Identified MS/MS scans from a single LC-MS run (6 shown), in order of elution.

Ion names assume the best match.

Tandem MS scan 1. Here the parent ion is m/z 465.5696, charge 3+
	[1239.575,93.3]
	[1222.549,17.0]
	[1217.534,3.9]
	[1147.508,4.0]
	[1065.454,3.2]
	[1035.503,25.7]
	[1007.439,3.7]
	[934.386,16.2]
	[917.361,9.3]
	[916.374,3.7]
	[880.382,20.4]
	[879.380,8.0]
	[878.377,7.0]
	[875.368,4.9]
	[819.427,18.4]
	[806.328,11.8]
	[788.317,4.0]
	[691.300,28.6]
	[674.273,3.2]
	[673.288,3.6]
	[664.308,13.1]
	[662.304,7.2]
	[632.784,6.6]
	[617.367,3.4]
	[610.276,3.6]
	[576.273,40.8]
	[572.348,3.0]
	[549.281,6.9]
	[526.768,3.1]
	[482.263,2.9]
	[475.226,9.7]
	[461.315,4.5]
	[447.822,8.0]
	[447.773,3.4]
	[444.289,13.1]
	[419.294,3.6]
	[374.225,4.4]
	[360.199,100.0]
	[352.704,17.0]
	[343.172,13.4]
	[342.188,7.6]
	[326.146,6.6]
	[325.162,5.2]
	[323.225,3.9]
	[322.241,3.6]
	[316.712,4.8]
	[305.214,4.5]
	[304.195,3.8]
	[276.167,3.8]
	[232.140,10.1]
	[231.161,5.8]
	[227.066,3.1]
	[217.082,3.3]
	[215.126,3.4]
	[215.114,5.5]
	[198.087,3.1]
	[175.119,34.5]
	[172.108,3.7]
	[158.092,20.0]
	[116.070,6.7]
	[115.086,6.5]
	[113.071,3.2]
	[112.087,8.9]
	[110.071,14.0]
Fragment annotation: 360.199 -> y3+; 576.273 -> y5+; 175.119 -> y1+; 691.300 -> y6+; 1035.503 -> b6+; 158.092 -> y1-NH3+; 819.427 -> b4+; 352.704 -> b3++; 934.386 -> y8+; 343.172 -> y3-NH3+; 806.328 -> y7+; 232.140 -> y2+; 475.226 -> y4+; 917.361 -> y8-NH3+; 112.087 -> immonium R-NH3; 342.188 -> y3-H2O+; 231.161 -> b1++; 215.114 -> y2-NH3+; 305.214 -> tag ion; 461.315 -> b1+; 788.317 -> y7-H2O+; 916.374 -> y8-H2O+; 673.288 -> y6-H2O+; 217.082 -> DT internal; 674.273 -> y6-NH3+; 572.348 -> b2-NH3+
Plausible peptides:
1. [+304.2071]-RQDDTDQGR (confidence 99%)
Modified residues: a TMTpro tag on the N-terminus
Calculated monoisotopic mass: 1393.6871 Da
Taxon: Mus musculus
Measured neutral mass: 1393.687 Da
Order not shown by the fragments: none

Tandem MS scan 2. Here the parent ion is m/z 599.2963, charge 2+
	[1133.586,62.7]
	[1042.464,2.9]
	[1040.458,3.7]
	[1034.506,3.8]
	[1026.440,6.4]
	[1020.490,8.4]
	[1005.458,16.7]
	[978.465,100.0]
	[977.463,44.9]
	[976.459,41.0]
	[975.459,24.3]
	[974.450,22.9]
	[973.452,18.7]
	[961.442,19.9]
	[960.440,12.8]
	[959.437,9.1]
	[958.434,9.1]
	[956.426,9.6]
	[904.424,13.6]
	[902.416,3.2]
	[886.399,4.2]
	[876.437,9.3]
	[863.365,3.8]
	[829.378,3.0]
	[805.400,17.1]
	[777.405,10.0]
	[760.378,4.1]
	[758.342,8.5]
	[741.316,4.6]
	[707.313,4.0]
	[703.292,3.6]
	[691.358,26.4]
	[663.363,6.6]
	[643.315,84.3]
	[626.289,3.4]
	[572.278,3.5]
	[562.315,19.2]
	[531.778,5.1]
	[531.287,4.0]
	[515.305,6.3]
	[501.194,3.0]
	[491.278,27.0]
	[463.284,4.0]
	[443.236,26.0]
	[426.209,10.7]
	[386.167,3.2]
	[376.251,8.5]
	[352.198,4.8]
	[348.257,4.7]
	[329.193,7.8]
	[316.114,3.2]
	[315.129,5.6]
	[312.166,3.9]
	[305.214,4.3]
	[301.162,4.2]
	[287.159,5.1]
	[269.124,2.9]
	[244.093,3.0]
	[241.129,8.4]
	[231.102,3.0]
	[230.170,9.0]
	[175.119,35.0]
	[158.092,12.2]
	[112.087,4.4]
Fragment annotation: 643.315 -> y6-CH4SO+; 175.119 -> y1+; 491.278 -> b2+; 691.358 -> b4+; 443.236 -> y4-CH4SO+; 562.315 -> b3+; 805.400 -> b5+; 1005.458 -> b7-H2O+; 158.092 -> y1-NH3+; 777.405 -> a5+; 876.437 -> b6+; 758.342 -> y7-CH4SO+; 376.251 -> b1+; 329.193 -> y3-CH4SO+; 663.363 -> a4+; 315.129 -> AEN internal; 348.257 -> a1+; 112.087 -> immonium R-NH3; 305.214 -> tag ion; 463.284 -> a2+; 707.313 -> y6+; 572.278 -> y5-CH4SO+; 386.167 -> AENA internal; 316.114 -> DAE internal
Plausible peptides:
1. [+304.2071]-ADAENAM[+15.9949]R (confidence 99%)
Modified residues: a TMTpro tag on the N-terminus and oxidation on M7
Calculated monoisotopic mass: 1196.5780 Da
Taxon: Mus musculus
Measured neutral mass: 1196.578 Da
Order not shown by the fragments: none

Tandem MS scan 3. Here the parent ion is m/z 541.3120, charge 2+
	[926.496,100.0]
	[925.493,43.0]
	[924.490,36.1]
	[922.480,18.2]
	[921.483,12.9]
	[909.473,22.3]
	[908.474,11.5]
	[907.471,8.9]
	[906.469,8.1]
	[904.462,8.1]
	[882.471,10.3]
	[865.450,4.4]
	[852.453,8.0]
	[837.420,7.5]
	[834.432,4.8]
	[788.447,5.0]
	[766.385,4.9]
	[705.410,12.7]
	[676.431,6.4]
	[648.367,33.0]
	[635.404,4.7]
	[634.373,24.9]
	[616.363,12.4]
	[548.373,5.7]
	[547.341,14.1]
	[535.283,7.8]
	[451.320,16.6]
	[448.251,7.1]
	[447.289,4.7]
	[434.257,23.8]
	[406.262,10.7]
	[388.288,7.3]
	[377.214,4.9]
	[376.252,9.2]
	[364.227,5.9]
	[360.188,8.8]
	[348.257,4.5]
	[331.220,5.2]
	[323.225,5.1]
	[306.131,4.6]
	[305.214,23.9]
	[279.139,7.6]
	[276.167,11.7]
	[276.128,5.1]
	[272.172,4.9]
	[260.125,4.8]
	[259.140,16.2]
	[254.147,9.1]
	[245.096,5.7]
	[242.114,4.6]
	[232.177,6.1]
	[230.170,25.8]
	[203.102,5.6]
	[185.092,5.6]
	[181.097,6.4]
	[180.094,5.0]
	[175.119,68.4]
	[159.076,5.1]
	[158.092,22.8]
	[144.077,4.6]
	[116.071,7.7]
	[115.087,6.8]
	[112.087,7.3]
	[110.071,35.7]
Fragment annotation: 175.119 -> y1+; 648.367 -> y6+; 634.373 -> b3+; 305.214 -> tag ion; 434.257 -> b1+; 158.092 -> y1-NH3+; 259.140 -> y2-NH3+; 547.341 -> b2+; 705.410 -> b4+; 616.363 -> b3-H2O+; 276.167 -> y2+; 406.262 -> a1+; 360.188 -> y3-NH3+; 535.283 -> y5+; 112.087 -> immonium R-NH3; 448.251 -> y4+; 788.447 -> b5-H2O+; 377.214 -> y3+; 260.125 -> SAT internal; 242.114 -> SAT-H2O internal
Plausible peptides:
1. [+304.2071]-ELSATTR (confidence 99%)
Modified residues: a TMTpro tag on the N-terminus
Calculated monoisotopic mass: 1080.6100 Da
Taxon: Mus musculus
Measured neutral mass: 1080.609 Da
Order not shown by the fragments: none

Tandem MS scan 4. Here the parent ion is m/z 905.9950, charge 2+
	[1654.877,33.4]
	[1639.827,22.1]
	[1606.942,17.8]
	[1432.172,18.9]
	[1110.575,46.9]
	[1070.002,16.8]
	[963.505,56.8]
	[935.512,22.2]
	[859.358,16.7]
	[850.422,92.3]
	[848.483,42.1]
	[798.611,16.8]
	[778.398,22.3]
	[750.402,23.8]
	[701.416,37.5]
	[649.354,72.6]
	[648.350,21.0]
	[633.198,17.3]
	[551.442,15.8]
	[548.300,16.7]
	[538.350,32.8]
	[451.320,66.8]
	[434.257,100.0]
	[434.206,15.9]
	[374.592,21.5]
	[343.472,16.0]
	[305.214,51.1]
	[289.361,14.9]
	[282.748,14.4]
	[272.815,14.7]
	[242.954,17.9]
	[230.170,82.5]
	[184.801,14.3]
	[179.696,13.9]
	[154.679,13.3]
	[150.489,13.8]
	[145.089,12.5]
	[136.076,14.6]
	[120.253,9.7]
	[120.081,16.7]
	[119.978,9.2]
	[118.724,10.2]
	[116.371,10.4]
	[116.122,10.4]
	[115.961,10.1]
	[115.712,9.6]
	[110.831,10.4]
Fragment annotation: 434.257 -> b1+; 850.422 -> b5+; 649.354 -> b3+; 451.320 -> y1+; 963.505 -> b6+; 305.214 -> tag ion; 1110.575 -> b7+; 848.483 -> y4+; 701.416 -> y3+; 538.350 -> y2+; 935.512 -> a6+; 120.081 -> immonium F; 548.300 -> b2+; 136.076 -> immonium Y
Plausible peptides:
1. [+304.2071]-ENTSNIFYSK[+304.2071] (confidence 99%)
Modified residues: a TMTpro tag on the N-terminus and a TMTpro tag on K10
Calculated monoisotopic mass: 1809.9758 Da
Taxon: Mus musculus
Measured neutral mass: 1809.975 Da
Order not shown by the fragments: S4-N5

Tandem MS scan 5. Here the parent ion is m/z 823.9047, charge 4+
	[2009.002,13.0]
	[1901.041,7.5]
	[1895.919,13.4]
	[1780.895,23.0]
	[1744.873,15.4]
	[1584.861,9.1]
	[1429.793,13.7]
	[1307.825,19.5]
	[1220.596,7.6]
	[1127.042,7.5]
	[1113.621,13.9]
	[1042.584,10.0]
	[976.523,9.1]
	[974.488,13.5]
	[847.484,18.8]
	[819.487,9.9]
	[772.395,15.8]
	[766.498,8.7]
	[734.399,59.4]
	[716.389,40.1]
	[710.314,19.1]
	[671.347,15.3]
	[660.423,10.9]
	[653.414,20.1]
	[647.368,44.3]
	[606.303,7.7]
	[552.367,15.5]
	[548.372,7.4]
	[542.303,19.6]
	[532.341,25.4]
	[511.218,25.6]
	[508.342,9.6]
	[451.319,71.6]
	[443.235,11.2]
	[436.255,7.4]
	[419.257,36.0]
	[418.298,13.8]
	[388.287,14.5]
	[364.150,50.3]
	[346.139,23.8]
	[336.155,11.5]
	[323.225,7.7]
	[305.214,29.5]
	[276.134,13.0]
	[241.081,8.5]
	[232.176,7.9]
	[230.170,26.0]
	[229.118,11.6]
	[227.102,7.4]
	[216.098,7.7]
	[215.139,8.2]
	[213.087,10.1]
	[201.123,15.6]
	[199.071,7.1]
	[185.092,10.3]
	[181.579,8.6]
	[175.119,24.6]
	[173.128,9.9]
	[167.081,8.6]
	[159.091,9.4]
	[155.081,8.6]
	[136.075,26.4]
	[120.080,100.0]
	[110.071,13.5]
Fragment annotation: 120.080 -> immonium F; 734.399 -> b4+; 647.368 -> b3+; 716.389 -> b4-H2O+; 419.257 -> b1+; 305.214 -> tag ion; 532.341 -> b2+; 175.119 -> y1+; 1780.895 -> y15-CH4SO+; 542.303 -> y5-CH4SO+; 847.484 -> b5+; 772.395 -> y7-CH4SO+; 671.347 -> y6-CH4SO+; 974.488 -> y9-CH4SO+; 1895.919 -> y16-CH4SO+; 2009.002 -> y17-CH4SO+; 443.235 -> y4-CH4SO+; 819.487 -> a5+; 976.523 -> b6+; 606.303 -> y5+; 1220.596 -> b8+
Plausible peptides:
1. [+304.2071]-NLDSLEEDLDFLRDQFTTTEVNM[+15.9949]AR (confidence 90%)
Modified residues: a TMTpro tag on the N-terminus and oxidation on M23
Calculated monoisotopic mass: 3291.5890 Da
Taxon: Mus musculus
Measured neutral mass: 3291.590 Da
Order not shown by the fragments: E7-D8, L9-E20, V21-A24

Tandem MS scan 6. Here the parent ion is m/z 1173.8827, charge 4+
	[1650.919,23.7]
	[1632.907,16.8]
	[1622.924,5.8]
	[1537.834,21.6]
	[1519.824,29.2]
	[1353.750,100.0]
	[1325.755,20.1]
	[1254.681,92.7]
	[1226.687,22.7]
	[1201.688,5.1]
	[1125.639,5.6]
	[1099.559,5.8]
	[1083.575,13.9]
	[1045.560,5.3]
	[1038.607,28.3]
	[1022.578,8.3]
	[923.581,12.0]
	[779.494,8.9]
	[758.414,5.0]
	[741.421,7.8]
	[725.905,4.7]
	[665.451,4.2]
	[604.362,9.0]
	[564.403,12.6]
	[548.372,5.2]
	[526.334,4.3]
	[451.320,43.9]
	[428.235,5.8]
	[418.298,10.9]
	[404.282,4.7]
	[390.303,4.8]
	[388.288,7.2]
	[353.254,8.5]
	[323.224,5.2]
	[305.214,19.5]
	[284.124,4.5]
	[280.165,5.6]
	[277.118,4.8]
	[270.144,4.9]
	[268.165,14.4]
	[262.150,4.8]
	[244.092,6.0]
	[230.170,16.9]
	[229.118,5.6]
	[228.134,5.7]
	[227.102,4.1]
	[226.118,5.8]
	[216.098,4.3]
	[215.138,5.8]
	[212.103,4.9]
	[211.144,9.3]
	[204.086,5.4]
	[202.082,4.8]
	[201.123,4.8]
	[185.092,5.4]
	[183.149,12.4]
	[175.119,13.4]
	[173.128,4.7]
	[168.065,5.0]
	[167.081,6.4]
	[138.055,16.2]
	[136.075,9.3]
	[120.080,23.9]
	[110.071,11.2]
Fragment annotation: 1353.750 -> b7+; 1254.681 -> b6+; 451.320 -> y1+; 1519.824 -> b9-H2O+; 1038.607 -> b4+; 120.080 -> immonium F; 1650.919 -> b10+; 1226.687 -> a6+; 1537.834 -> b9+; 1325.755 -> a7+; 305.214 -> tag ion; 1632.907 -> b10-H2O+; 268.165 -> PLG internal; 564.403 -> y2+; 183.149 -> LP-CO internal; 923.581 -> b3+; 211.144 -> LP internal; 779.494 -> y4+; 1022.578 -> y6+; 167.081 -> PS-H2O internal; 244.092 -> NE internal; 215.138 -> LT internal; 1622.924 -> a10+; 228.134 -> NL internal; 229.118 -> EV internal; 1125.639 -> b5+; 185.092 -> PS internal; 201.123 -> SL internal; 202.082 -> SN internal; 277.118 -> FE internal; 725.905 -> b8++; 173.128 -> SL-CO internal; 216.098 -> NT internal; 665.451 -> y3+
Plausible peptides:
1. [+304.2071]-K[+304.2071]ADDSEVPSLPLGLTGAFEDTSFASLSNLVNENTLK[+304.2071] (confidence 90%)
Modified residues: a TMTpro tag on the N-terminus, a TMTpro tag on K1 and a TMTpro tag on K36
Calculated monoisotopic mass: 4691.5003 Da
Taxon: Mus musculus
Measured neutral mass: 4691.502 Da
Order not shown by the fragments: K1-D3, P11-V30, N31-E32

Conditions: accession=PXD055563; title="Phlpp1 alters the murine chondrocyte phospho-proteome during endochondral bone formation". Sampled organism(s): Mus musculus. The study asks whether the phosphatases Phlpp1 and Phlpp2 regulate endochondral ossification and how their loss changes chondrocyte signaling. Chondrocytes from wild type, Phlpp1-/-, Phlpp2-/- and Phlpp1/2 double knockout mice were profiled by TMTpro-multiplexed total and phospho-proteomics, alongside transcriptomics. Recorded for this sample: material: chondrocytes; extract: total protein (unenriched); fraction: 08. Digest: trypsin. The instrument used was Orbitrap Fusion Lumos.